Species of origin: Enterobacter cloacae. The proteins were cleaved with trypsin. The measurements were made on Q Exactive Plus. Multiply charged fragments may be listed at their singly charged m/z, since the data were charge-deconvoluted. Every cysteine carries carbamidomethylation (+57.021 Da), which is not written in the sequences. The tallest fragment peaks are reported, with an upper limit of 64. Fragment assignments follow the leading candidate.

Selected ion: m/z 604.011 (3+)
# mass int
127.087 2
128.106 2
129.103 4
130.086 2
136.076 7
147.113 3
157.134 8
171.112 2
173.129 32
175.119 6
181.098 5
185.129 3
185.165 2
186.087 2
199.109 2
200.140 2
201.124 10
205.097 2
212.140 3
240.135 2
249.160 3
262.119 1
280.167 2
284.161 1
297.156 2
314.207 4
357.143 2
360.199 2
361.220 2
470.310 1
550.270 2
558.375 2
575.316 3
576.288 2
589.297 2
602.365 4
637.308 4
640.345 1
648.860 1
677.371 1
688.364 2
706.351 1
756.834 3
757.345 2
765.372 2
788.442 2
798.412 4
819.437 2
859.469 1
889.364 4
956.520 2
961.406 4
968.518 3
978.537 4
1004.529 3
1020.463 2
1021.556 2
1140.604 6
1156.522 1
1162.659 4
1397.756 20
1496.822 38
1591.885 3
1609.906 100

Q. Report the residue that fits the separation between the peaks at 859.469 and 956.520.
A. The interval measures 97.051 and matches proline (P), residue mass 97.053.

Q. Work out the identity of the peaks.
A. [(175.119, "y1 +R"), (361.220, "y3 +VS"), (602.365, "y5 +QL"), (859.469, "y8 +AGE"), (956.520, "y9 +P"), (1140.604, "y11 +PS"), (648.860, "y12^2 +R"), (1397.756, "y13 +T"), (1496.822, "y14 +V"), (1609.906, "y15 +L"), (201.124, "b2 +SI"), (314.207, "b3 +L"), (640.345, "y12-17^2"), (1591.885, "y15-18"), (173.129, "a2"), (470.310, "LVTR internal")]

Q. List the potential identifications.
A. SILVTRPSPAGEQLVSR (99%)

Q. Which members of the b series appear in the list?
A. b2 and b3.